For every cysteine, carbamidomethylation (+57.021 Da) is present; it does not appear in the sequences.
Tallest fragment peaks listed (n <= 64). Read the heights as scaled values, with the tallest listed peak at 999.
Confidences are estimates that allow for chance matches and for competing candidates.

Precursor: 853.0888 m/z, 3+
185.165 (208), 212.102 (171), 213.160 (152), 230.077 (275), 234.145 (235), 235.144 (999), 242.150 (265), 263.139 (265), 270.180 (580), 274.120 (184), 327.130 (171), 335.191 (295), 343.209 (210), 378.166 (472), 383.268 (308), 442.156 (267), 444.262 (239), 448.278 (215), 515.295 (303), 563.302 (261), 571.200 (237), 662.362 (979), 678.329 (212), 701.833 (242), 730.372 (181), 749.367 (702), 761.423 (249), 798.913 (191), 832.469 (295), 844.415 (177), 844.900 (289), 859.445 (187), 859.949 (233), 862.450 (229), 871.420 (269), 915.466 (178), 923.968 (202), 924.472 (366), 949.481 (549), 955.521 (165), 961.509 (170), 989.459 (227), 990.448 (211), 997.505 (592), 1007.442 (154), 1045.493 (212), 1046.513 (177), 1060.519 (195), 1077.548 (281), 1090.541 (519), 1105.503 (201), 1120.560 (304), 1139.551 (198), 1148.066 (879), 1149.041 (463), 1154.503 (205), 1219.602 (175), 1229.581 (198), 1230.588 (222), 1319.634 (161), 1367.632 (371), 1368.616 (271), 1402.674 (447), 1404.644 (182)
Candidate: VYDWFEERLEIQSIADDITSK - high
Chemical formula: C115H173N27O39
Theoretical neutral mass: 2556.2384 Da
Precursor error: +2.4 ppm
Backbone bonds with an ion: 16 of 20
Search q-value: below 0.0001
Protein match: Cytochrome b6 (petB, D1J798)
Protein positions: 4-24
Species: Ectocarpus siliculosus
Observed mass: 2556.245 Da
Fragment ions: 234.145 = y2, 335.191 = y3, 448.278 = y4, 563.302 = y5, 678.329 = y6, 749.367 = y7, 862.450 = y8, 949.481 = y9, 1077.548 = y10, 859.445 = y15++, 923.968 = y16++, 997.505 = y17++, 1090.541 = y18++, 1148.066 = y19++, 1229.581 = y20++, 263.139 = b2, 378.166 = b3, 1367.632 = b10, 1060.519 = y10-NH3, 915.466 = y16-NH3++, 1139.551 = y19-NH3++, 989.459 = b16-NH3++, 235.144 = a2, 859.949 = y15++ 13C, 924.472 = y16++ 13C
Apparently also in the isolation window: QLLDFADM(+15.99)GFPNDDEAVFATPAR/3 at m/z 852.73, with 242.150 = b2, 343.209 = y3, 515.295 = y5, 662.362 = y6, 832.469 = y8, 961.509 = y9, 1007.442 = b9

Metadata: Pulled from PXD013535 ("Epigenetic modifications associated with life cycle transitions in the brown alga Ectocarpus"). organism=Ectocarpus siliculosus. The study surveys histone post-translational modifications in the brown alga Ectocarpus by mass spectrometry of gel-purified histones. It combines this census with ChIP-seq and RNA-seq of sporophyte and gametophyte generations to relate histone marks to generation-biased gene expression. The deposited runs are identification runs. Sample details: strain: Ec32; material: histones from isolated nuclei; extract: acid-extracted histones, SDS-PAGE gel band, protease digest. The peptides result from digestion with trypsin. Instrument: Q Exactive HF-X; fragmentation: HCD.